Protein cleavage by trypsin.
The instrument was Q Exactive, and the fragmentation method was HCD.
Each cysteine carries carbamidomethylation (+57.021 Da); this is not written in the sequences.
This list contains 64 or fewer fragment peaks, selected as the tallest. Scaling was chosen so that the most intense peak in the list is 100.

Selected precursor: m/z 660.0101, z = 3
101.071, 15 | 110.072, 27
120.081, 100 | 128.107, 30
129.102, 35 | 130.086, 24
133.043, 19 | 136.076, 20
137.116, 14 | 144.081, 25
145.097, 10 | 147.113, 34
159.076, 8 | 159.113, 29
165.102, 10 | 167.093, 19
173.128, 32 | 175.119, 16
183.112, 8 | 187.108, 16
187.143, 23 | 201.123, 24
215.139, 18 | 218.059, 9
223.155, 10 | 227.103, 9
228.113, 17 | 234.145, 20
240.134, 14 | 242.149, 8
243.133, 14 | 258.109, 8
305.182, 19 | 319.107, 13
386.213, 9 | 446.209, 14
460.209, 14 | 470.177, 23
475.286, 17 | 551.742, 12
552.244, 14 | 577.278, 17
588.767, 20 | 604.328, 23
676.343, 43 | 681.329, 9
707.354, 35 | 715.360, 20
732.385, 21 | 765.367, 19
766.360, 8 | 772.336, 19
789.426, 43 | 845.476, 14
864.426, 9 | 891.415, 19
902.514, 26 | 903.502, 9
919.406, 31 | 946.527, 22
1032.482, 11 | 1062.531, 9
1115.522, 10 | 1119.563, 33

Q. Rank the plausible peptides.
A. ATGRPECFLTIQEGLASK
Probability correct: 0.99

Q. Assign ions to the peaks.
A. 101.071 [imm. Q] | 120.081 [imm. F] | 129.102 [y1-18] | 130.086 [y1-17] | 133.043 [imm. C(cam)] | 145.097 [a2] | 147.113 [y1] | 201.123 [y4-17(2+)] | 234.145 [y2] | 242.149 [internal GLA] | 305.182 [y3] | 386.213 [b4] | 460.209 [b8(2+)] | 475.286 [y5] | 604.328 [y6] | 715.360 [y7-17] | 732.385 [y7] | 772.336 [b7] | 845.476 [y8] | 864.426 [b16-17(2+)] | 891.415 [a8] | 919.406 [b8] | 946.527 [y9] | 1032.482 [b9] | 1115.522 [b10-18]

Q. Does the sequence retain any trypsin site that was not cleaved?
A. No missed cleavages.

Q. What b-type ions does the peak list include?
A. b4, b7, b8 and b9.